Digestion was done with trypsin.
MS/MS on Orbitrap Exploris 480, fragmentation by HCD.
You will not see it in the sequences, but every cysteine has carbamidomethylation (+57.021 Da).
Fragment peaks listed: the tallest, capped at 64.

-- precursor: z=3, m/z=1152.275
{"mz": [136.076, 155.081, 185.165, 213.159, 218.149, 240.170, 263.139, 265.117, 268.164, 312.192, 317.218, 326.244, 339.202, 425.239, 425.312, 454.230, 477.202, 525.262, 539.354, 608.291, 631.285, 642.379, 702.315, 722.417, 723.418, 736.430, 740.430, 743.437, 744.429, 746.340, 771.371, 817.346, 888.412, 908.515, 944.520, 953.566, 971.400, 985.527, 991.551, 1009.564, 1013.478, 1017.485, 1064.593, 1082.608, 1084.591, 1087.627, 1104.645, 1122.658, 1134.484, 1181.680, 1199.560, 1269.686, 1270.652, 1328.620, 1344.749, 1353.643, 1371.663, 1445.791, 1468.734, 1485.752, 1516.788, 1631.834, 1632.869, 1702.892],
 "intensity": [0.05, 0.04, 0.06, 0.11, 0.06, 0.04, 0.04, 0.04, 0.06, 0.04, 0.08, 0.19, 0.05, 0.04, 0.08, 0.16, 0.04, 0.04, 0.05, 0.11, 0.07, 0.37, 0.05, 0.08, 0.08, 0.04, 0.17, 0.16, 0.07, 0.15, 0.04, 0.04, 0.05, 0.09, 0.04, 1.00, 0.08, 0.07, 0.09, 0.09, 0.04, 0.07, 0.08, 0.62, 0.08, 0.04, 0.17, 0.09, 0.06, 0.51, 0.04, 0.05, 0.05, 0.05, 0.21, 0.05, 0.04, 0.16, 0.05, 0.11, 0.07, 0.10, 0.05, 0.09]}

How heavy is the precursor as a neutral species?
Result 3453.803 Da; calc: (m/z − 1.00728) × 3.

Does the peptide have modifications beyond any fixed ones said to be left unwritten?
Yes. Mods: oxidation on M12.

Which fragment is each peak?
218.149 y2 +AK; 317.218 y3 +V; 642.379 y6 +PEV; 743.437 y7 +T; 953.566 y9 +PI; 1082.608 y10 +E; 1181.680 y11 +V; 1344.749 y12 +Y; 1445.791 y13 +T; 1631.834 y15 +DA; 1702.892 y16 +A; 985.527 y19++ +PGL; 213.159 b2 +VI; 326.244 b3 +L; 425.312 b4 +V; 539.354 b5 +N; 740.430 b7 +SN; 908.515 b9 +PA; 1009.564 b10 +T; 1122.658 b11 +I; 1269.686 b12 +M(+15.99); 1485.752 b14 +TD; 1064.593 y10-H2O; 722.417 b7-H2O; 991.551 b10-H2O; 1104.645 b11-H2O; 1468.734 b14-NH3; 185.165 a2; 155.081 internal PG; 263.139 internal YV; 265.117 internal TY; 268.164 internal PGL; 312.192 internal PIT; 339.202 internal PGLA; 425.239 internal PEVV; 454.230 internal PGLAD; 477.202 internal IM(+15.99)TD; 136.076 imm. Y

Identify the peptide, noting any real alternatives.
VILVNSNPATIM(+15.99)TDPGLADATYVEPITPEVVAK (almost certain)

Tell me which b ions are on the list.
b2, b3, b4, b5, b7, b9, b10, b11, b12 and b14.

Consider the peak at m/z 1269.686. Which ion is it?
For m/z 1269.686, the assignment is b12: the first 12 residues (VILVNSNPATIM), charge 1+.